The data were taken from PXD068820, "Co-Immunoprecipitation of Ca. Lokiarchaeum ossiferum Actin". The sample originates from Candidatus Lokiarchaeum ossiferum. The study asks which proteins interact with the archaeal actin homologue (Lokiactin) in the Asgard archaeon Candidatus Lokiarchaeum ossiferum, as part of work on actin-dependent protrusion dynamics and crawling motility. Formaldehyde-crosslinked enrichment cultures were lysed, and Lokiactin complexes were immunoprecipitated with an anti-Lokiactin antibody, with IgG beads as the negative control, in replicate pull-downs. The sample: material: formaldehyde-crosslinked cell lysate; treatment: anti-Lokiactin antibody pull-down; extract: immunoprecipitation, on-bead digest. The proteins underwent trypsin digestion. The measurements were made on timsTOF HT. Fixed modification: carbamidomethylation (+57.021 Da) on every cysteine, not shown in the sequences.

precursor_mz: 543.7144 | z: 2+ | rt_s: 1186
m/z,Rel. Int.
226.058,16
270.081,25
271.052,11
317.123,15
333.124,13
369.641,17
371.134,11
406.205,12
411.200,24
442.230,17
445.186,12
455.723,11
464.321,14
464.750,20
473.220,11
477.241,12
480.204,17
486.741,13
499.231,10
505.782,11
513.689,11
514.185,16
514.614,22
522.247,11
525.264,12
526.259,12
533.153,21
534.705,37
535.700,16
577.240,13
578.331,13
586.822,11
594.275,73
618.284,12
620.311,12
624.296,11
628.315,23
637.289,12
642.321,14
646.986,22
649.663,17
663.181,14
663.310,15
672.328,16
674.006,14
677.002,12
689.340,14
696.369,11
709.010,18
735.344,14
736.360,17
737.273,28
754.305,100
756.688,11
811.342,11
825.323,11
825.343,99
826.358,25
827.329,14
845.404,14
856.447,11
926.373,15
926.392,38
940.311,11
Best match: CTACGMCVK
How sure: very high
PTMs: only the fixed ones; Molecular formula: C40H71N13O14S4; Calculated monoisotopic mass: 1085.4126 Da; Cleavages seen: 5 of 8; From protein: Formate dehydrogenase subunit beta (NEF87_000179, A0ABY6HMU2); Protein positions: 266-274; Measured neutral mass: 1085.414 Da
Assignments:
754.305,y6
825.343,y7
594.275,y5
926.392,y8
534.705,prec-H2O 2+
737.273,y6-NH3
333.124,b3
940.311,b8